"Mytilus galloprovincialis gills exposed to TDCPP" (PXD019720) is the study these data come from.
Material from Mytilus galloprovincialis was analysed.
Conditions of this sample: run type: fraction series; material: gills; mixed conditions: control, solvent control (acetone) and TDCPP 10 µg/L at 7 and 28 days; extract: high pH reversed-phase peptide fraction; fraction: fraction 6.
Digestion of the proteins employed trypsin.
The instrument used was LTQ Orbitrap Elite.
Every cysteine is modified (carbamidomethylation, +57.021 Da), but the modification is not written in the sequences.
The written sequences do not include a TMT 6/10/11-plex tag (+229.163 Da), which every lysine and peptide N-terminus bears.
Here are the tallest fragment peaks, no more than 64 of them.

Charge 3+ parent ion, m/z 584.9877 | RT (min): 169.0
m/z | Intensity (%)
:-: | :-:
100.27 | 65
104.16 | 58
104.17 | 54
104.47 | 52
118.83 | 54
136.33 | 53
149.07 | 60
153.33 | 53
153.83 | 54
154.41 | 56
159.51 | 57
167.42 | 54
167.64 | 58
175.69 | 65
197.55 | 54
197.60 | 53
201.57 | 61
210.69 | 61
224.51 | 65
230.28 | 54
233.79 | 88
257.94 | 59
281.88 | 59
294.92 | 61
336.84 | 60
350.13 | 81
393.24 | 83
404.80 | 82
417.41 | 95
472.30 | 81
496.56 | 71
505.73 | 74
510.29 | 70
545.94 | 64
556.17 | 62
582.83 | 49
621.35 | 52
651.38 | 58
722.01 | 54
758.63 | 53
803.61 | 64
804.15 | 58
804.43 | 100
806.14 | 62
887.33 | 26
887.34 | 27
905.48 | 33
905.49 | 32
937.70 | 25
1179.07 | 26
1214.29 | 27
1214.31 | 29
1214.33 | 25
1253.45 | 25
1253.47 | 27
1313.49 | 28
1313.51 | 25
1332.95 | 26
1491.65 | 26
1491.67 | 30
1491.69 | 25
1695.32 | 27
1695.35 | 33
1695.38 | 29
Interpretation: YLDNLTWSSVVAR
Est. probability: 0.90
Elemental formula: C77[13C]4H126N19[15N]O23 | Precursor error: +0.2 ppm | Matched intensity: 8% | Backbone bonds with an ion: 4 of 12 | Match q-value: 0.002 | Taxon: Mytilus galloprovincialis | Precursor neutral mass: 1751.941 Da | Order not fixed by the main ion series: L2-D3, N4-L5, W7-R13
Fragment annotation: b1 at 393.24 | b3 at 621.35 | y7 at 804.43 | y8 at 905.48